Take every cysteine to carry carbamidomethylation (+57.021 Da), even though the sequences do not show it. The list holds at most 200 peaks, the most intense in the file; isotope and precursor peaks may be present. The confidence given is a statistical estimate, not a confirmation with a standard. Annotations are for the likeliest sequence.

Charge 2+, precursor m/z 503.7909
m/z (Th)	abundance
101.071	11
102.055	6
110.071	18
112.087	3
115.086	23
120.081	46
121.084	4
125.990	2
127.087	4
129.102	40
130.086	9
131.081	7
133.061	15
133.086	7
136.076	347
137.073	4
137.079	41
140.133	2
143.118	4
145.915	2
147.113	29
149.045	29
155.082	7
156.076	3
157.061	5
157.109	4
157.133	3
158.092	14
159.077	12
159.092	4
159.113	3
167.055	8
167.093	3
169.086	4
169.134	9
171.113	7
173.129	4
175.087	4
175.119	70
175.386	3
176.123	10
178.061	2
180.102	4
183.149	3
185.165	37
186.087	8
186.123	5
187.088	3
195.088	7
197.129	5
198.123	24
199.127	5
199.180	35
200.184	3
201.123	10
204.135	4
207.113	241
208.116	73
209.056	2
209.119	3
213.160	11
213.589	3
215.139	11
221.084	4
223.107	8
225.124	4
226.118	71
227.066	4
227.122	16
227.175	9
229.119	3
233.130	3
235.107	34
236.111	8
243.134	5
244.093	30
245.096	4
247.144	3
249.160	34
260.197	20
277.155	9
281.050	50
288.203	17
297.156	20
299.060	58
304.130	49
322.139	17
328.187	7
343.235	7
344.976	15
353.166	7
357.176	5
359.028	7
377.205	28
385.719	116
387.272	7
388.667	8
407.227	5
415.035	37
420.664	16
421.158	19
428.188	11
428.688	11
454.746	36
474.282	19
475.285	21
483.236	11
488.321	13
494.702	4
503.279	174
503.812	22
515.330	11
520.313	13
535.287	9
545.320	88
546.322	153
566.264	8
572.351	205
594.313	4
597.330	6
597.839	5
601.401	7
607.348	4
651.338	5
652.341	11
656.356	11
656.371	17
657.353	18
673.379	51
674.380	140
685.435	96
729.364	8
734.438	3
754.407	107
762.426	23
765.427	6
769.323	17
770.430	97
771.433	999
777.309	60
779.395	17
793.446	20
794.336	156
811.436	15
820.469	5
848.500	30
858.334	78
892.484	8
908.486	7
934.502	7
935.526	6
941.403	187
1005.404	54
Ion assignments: imm(Q) (101.071); imm(R-NH3) (112.087); a2 (131.081); imm(Y) (136.076); imm(Y) iso1 (137.079); y1-H2O (157.109); y1-NH3 (158.092); b2 (159.077); y1 (175.119); y1 iso1 (176.123); b3-H2O (304.130); b3 (322.139); y3 (387.272); y4 (515.330); y5 (572.351); y6 (685.435); y7 (848.500); y8 (935.526)
ID: ASYIGQLVR 90%
PTMs: none | Molecular formula: C45H75N13O13 | Monoisotopic mass: 1005.5607 Da | Backbone bonds with an ion: 7 of 8 | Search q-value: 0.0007 | Measured neutral mass: 1005.567 Da | Order not shown by the fragments: L7-V8

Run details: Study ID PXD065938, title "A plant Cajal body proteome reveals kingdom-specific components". The origin of the sample is Nicotiana benthamiana. Sample details: material: leaf nuclear fractions and isolated Cajal bodies; extract: fluorescence-activated sorted nuclei and particles, crosslink reversed; method: label-free, Orbitrap Exploris 480, top20 HCD; pooled peak list. Digestion was done with trypsin. Where isotope peaks gave a fragment's charge, it was converted to its singly charged m/z.